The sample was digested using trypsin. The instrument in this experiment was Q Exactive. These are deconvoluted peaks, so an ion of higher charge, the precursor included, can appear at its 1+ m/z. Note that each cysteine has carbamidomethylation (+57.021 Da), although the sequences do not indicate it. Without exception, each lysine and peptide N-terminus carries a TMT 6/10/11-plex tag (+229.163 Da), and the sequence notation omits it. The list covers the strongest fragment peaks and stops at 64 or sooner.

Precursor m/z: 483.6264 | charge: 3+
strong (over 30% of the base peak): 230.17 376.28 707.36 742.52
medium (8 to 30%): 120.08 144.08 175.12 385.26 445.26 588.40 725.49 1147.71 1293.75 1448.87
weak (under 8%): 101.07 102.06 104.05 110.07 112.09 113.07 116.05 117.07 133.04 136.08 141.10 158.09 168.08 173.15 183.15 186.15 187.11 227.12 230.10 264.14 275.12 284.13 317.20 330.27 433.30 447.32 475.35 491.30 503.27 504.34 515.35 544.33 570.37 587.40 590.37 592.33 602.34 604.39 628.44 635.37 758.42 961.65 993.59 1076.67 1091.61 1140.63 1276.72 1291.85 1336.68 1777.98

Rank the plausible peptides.
SQFDPIRK
Probability correct: 98%
Other candidates: -

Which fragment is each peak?
immonium Q: 101.07
immonium R-NH3: 112.09
immonium F: 120.08
cleaved tag: 230.17
b1: 317.20
y1: 376.28
b2: 445.26
y2-NH3: 515.35
b3: 592.33
y3-NH3: 628.44
b4: 707.36
y4-NH3: 725.49
y4: 742.52
prec: 1448.87

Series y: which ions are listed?
y1 and y4.

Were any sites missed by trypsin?
1 (after R7).

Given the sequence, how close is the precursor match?
With a calculated m/z of 483.6257, the error comes to +1.4 ppm.

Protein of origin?
Iron-sulfur cluster carrier protein (mrp, Q0K7K2), residues 52 to 59.